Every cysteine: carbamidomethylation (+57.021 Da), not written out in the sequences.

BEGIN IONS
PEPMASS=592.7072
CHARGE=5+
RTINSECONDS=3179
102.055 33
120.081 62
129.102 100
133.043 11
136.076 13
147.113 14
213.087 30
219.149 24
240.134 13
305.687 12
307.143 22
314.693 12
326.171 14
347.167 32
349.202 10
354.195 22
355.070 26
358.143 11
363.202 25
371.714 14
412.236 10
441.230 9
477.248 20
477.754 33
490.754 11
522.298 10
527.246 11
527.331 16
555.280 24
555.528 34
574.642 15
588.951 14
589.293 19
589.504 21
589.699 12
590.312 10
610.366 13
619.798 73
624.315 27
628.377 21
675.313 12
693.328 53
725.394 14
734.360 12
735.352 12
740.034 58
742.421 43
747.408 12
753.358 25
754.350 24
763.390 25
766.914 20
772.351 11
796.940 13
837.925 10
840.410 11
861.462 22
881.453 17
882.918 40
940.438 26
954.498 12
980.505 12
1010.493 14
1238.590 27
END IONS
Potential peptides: {"RKLETNPDIKPSNVEPMEKEFGLCK": 0.99}
Modified residues: only the fixed ones
Error: +1.8 ppm
Intensity explained: 65%
From protein: Guanine nucleotide-binding protein-like 3 (GNL3, Q9BVP2)
Location: 90-114
Taxon: Homo sapiens
Neutral mass: 2958.500 Da
Order taken from the database: R1-E4, P7-D8, I9-K10, P11-N13, P16-M17, G22-L23
Annotation: 102.06 Imm-E; 120.08 Imm-F; 129.10 y1-H2O+; 133.04 Imm-C(cam); 147.11 y1+; 213.09 internal-PD; 305.69 b5-H2O++; 307.14 y2+; 314.69 b5++; 326.17 internal-PDI; 358.14 internal-EPM; 363.20 b6-NH3++; 371.71 b6++; 441.23 y7++; 477.25 y4+; 477.75 b8++; 527.25 internal-PSNVE; 527.33 b4+; 574.64 b15+++; 588.95 y15+++; 610.37 b5-H2O+; 619.80 y10++; 624.32 y5+; 628.38 b5+; 675.31 y11-H2O++; 725.39 b6-NH3+; 735.35 y6-H2O+; 740.03 y19+++; 742.42 b6+; 747.41 b13++; 753.36 y6+; 796.94 b14++; 861.46 b15++; 881.45 y7+; 882.92 y15++; 954.50 b8+; 1010.49 y8+; 1238.59 y10+

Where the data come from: organism=Homo sapiens. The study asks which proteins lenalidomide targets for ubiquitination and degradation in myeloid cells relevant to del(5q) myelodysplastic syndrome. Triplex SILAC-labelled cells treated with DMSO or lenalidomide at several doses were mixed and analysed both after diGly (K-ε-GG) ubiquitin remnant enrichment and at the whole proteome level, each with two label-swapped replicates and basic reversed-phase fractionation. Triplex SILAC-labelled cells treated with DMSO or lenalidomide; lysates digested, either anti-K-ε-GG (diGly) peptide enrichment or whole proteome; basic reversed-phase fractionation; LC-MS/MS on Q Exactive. Sample details: extract: whole proteome; method: triplex SILAC (light/medium/heavy), basic reversed-phase fractionation, Q Exactive; silac mix: light DMSO, medium lenalidomide 1 uM, heavy lenalidomide 10 uM; fraction: 02. Proteins were proteolysed with trypsin. Fragmentation: HCD.